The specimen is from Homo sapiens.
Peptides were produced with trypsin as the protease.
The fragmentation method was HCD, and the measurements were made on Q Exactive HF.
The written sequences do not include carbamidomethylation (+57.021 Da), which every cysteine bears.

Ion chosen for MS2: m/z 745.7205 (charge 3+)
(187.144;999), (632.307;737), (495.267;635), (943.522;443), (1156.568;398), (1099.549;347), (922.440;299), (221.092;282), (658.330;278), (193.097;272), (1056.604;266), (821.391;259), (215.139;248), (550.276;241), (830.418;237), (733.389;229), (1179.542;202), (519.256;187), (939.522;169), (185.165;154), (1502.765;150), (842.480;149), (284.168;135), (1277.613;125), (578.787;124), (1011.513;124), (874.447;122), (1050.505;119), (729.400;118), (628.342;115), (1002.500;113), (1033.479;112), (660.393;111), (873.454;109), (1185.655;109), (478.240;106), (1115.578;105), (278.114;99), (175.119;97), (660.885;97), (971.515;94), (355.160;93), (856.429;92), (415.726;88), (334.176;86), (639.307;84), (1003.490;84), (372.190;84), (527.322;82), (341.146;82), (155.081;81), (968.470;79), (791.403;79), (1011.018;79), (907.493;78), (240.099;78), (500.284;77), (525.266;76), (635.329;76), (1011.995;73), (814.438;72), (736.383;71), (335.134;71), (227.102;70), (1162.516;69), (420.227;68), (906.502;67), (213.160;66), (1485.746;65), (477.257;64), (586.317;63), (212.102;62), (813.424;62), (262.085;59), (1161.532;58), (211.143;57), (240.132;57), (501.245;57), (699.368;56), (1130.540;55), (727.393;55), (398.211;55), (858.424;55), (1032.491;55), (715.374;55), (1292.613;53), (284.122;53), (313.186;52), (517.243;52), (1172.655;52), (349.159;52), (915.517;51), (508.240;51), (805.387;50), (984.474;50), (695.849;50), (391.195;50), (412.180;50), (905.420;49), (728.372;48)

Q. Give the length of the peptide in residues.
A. Residues: 19.

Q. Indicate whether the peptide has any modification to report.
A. The answer is no.

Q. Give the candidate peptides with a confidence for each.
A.
1) TLGGEKFPLIEQTYYPNHK | 99%

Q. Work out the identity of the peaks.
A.
m/z 187.144: a2
m/z 211.143: int PL
m/z 212.102: int PN
m/z 215.139: b2
m/z 284.168: y2
m/z 349.159: int PNH
m/z 372.190: int GGEK
m/z 398.211: y3
m/z 415.726: b8++
m/z 477.257: y4-H2O
m/z 478.240: y4-NH3
m/z 495.267: y4
m/z 517.243: y8-NH3++
m/z 586.317: b6
m/z 658.330: y5
m/z 699.368: b13-NH3++
m/z 715.374: b7-H2O
m/z 733.389: b7
m/z 813.424: b8-NH3
m/z 821.391: y6
m/z 905.420: y7-NH3
m/z 922.440: y7
m/z 943.522: b9
m/z 1002.500: y17-NH3++
m/z 1011.018: y17++
m/z 1011.513: y17++ isotope
m/z 1032.491: y8-H2O
m/z 1033.479: y8-NH3
m/z 1050.505: y8
m/z 1056.604: b10
m/z 1161.532: y9-H2O
m/z 1162.516: y9-NH3
m/z 1179.542: y9
m/z 1185.655: b11
m/z 1292.613: y10
m/z 1485.746: y12-NH3
m/z 1502.765: y12
Probable second peptide in the scan: GYLGPEQLPDCLK, 2+, precursor 745.37. Ions: b2 221.092, b3 334.176, b4 391.195, y3 420.227, y5 632.307, y7 873.454, y9 1099.549, y10 1156.568